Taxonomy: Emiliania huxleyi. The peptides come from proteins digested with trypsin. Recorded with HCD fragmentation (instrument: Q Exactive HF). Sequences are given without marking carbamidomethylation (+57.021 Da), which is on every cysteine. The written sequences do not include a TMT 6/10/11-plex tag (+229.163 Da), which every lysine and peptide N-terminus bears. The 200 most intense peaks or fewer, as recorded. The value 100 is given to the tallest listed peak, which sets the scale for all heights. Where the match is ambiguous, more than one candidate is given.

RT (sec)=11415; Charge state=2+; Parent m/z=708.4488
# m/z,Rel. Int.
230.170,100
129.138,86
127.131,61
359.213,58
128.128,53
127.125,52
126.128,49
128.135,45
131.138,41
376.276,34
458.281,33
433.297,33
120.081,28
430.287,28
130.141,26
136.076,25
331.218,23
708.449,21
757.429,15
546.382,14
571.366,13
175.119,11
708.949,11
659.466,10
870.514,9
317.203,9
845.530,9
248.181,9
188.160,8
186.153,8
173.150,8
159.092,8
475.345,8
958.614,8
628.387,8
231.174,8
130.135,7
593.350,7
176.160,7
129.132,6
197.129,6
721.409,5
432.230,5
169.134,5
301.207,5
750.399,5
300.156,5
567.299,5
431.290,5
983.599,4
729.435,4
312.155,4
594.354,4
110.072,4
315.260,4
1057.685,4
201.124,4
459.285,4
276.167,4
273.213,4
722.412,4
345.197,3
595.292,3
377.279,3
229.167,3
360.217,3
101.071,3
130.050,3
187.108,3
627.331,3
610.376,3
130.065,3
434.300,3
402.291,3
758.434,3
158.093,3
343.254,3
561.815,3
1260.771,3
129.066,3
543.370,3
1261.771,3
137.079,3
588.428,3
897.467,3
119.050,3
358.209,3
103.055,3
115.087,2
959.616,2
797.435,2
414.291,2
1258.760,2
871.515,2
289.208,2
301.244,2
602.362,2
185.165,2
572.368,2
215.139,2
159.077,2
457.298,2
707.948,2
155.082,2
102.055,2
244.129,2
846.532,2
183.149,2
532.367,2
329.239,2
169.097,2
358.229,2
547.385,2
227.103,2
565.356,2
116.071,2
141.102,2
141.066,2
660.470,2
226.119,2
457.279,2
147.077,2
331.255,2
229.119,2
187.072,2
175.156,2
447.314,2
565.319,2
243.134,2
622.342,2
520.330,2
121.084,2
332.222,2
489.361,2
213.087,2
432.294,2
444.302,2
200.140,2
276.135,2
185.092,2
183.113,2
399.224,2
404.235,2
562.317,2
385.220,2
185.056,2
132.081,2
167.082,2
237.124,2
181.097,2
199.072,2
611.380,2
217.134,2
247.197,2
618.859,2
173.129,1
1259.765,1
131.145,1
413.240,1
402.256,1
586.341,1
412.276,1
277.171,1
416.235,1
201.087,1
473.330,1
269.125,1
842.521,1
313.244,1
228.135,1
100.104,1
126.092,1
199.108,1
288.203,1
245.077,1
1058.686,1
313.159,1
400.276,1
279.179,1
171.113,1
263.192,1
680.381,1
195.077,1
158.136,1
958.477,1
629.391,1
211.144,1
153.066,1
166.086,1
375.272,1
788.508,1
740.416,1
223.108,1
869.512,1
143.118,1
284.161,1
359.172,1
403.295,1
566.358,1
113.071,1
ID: EVLGELLGK
Certainty: 99%
Mods: only the fixed ones; Calculated mass: 1414.8801 Da; Precursor mass error: +2.1 ppm; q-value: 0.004; Cleavage: one end was not made by the enzyme
Peak labels: 230.170 intact tag, 129.138 tag reporter, 127.131 tag reporter, 359.213 b1, 128.128 tag reporter, 127.125 tag reporter, 126.128 tag reporter, 128.135 tag reporter, 131.138 tag reporter, 376.276 y1, 458.281 b2, 433.297 y2, 430.287 a2, 130.141 tag reporter, 331.218 a1, 708.449 prec^2, 757.429 b5, 546.382 y3, 571.366 b3, 708.949 prec^2 isotope, 659.466 y4, 870.514 b6, 845.530 y6, 958.614 y7, 628.387 b4, 231.174 intact tag isotope, 130.135 tag reporter, 129.132 tag reporter, 300.156 int LGE, 431.290 a2 isotope, 983.599 b7, 729.435 a5, 1057.685 y8, 459.285 b2 isotope, 377.279 y1 isotope, 360.217 b1 isotope, 610.376 b4-H2O, 434.300 y2 isotope, 758.434 b5 isotope, 543.370 a3, 959.616 y7 isotope, 871.515 b6 isotope, 572.368 b3 isotope, 215.139 int EL-CO, 159.077 int GE-CO, 102.055 Imm-E, 846.532 y6 isotope, 547.385 y3 isotope, 660.470 y4 isotope, 187.072 int GE, 243.134 int EL, 332.222 a1 isotope, 432.294 a2 2nd isotope, 399.224 int VLGE, 611.380 b4-H2O isotope, 131.145 tag reporter, 413.240 int LGEL, 842.521 a6, 1058.686 y8 isotope, 171.113 int LG, 629.391 b4 isotope, 788.508 y5, 143.118 int LG-CO